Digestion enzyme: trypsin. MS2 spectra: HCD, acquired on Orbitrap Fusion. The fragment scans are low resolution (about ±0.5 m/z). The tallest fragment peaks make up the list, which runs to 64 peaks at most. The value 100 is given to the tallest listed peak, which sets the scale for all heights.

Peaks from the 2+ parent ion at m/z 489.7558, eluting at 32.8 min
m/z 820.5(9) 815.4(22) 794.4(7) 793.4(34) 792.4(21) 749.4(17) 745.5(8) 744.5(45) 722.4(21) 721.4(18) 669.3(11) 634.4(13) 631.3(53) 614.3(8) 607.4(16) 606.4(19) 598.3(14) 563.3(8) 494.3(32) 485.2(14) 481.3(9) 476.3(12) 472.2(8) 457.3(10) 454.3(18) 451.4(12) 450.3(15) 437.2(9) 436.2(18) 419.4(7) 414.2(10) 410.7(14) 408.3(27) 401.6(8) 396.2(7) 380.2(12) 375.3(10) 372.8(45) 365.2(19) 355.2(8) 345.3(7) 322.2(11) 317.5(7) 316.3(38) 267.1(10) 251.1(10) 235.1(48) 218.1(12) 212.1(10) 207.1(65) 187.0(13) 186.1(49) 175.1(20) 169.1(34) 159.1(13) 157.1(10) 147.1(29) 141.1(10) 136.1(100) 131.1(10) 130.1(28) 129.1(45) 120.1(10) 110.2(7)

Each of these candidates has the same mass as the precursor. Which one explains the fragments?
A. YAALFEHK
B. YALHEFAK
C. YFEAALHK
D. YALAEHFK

Answer: B
Compare the matched b and y ions: 7 for A, 13 for B, 4 for C and 9 for D.

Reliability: 0.99
Annotated peaks:
mz,ion
147.1,y1
218.1,y2
365.2,y3
494.3,y4
631.3,y5
316.3,y5(2+)
744.5,y6
372.8,y6(2+)
815.4,y7
408.3,y7(2+)
235.1,b2
485.2,b4
614.3,b5
129.1,y1-H2O
476.3,y4-H2O
207.1,a2
457.3,a4
110.2,imm. H
120.1,imm. F
745.5,y6 iso1